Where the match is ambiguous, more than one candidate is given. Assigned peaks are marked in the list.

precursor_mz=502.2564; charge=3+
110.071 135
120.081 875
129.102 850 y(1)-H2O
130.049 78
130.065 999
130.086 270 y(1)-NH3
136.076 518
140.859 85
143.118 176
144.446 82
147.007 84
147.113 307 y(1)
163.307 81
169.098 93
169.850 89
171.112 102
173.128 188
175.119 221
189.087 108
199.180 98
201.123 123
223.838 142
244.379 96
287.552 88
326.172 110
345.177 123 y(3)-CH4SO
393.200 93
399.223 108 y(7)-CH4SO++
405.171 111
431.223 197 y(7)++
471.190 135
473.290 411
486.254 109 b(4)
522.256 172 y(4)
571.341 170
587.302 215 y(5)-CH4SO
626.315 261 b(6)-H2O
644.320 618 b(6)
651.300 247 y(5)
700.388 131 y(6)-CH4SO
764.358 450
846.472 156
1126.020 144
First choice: KLEDASPLEIM[Oxidation]DK
How sure: highly likely, 90%
Mods: oxidation on M11
Elemental formula: C64H109N15O24S
Precursor error: -1.1 ppm
Backbone bonds with an ion: 5 of 12
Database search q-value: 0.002
Neutral mass: 1503.747 Da
Stretches of unproven order: K1-D4, A5-S6, P7-L8, I10-D12

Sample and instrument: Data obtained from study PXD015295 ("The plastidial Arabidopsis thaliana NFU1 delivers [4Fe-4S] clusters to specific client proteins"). The sample was obtained from Arabidopsis thaliana. Conditions of this sample: material: seedlings; time: 14 days; extract: anti-GFP co-immunoprecipitate. Protease used: trypsin. The instrument used was Q Exactive. Multiply charged fragments may be listed at their singly charged m/z, since the data were charge-deconvoluted.